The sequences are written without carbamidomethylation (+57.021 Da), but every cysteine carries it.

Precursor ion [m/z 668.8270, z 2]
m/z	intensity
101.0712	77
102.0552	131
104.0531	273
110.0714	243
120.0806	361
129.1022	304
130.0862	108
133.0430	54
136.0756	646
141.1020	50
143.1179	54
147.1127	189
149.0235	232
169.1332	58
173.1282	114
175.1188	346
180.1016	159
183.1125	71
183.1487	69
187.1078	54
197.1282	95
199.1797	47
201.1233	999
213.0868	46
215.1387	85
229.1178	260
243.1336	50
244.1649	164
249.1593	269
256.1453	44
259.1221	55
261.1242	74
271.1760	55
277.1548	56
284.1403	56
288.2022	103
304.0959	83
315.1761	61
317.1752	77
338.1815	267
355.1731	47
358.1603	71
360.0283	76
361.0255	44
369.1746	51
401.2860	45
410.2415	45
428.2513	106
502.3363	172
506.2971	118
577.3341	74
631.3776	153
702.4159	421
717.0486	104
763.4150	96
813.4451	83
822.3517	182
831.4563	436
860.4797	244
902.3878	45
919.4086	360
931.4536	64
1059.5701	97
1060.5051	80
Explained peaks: y1 175.1188 | y2 338.1815 | y7 931.4536 | b2 277.1548 | a2 249.1593 | imm(E) 102.0552 | imm(Y) 136.0756
First choice: YIETYITDYR (0.90)
PTMs: none
Theoretical neutral mass: 1335.6347 Da
Precursor mass error: +3.6 ppm
Backbone bonds with an ion: 4 of 9
Organism: Schistosoma mansoni

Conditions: This sample is of Schistosoma mansoni origin. Proteins were cut into peptides with trypsin.